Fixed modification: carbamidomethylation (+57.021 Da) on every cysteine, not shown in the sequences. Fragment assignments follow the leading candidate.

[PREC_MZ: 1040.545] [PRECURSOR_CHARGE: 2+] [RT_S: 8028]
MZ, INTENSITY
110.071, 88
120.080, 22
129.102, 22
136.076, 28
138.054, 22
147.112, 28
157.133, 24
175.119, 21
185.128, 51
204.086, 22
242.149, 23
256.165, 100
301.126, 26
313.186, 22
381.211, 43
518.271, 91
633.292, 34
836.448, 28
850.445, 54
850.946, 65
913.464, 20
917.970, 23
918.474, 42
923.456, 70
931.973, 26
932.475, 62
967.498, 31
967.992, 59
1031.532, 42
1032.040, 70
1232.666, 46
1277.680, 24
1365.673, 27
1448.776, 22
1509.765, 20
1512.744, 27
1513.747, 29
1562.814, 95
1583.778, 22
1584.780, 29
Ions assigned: y1 = 147.112 | y3 = 381.211 | y4 = 518.271 | y5 = 633.292 | y12 = 1365.673 | y13 = 1512.744 | y14 = 1583.778 | b2 = 185.128 | b3 = 256.165 | b9 = 923.456 | b12 = 1277.680 | b15 = 1562.814 | b16++ = 850.445 | b17++ = 931.973 | b18++ = 967.498 | y1-H2O = 129.102 | a2 = 157.133 | prec-H2O++ = 1031.532 | prec-NH3++ = 1032.040 | int. LQ = 242.149 | int. HY = 301.126 | int. ALQ = 313.186 | imm. H = 110.071 | imm. F = 120.080 | imm. Y = 136.076 | b16++ isotope = 850.946 | b18++ isotope = 967.992 | y13 isotope = 1513.747 | y14 isotope = 1584.780
First choice: IAALQAFADQLIAVDHYAK, carrying a sodium ion in place of a proton (+21.982 Da) at an undetermined site, probability 0.90
Observed mass: 2079.075 Da

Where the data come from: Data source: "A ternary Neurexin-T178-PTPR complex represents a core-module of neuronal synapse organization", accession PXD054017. The study covers Mus musculus and Rattus norvegicus. The proteins were cleaved with trypsin. The peptide ions were fragmented by HCD.